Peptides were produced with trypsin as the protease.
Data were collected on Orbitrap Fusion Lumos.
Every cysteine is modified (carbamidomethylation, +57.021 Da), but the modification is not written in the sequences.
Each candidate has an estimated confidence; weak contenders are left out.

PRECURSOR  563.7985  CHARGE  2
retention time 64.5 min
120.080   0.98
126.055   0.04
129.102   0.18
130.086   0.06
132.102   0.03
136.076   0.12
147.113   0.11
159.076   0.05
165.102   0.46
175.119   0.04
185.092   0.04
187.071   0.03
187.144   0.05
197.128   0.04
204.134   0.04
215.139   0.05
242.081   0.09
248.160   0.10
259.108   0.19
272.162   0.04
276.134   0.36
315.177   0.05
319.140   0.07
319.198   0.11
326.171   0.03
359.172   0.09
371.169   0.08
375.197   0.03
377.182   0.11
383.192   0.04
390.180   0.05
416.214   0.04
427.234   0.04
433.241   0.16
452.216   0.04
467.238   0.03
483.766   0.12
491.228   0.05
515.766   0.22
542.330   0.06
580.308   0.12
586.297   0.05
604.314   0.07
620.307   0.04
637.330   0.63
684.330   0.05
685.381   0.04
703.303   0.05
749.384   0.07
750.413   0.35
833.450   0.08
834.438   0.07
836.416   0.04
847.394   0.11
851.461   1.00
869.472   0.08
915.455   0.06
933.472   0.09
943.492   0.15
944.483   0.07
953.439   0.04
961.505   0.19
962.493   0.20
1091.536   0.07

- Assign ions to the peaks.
  120.080 [immonium F]; 129.102 [y1-18]; 130.086 [y1-17]; 147.113 [y1]; 187.144 [int. TL-28]; 197.128 [int. TL-18]; 215.139 [int. TL]; 248.160 [y2]; 259.108 [b2-17]; 272.162 [int. TLG]; 276.134 [b2]; 319.140 [int. GFN]; 319.198 [y3]; 359.172 [b3-18]; 377.182 [b3]; 390.180 [int. GFNA]; 416.214 [y4-17]; 433.241 [y4]; 580.308 [y5]; 620.307 [y6-17]; 637.330 [y6]; 750.413 [y7]; 833.450 [y8-18]; 834.438 [y8-17]; 851.461 [y8]; 961.505 [y9-18]; 962.493 [y9-17]

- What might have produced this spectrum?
  FQTLGFNATK - 0.99

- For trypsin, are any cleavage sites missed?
  Zero.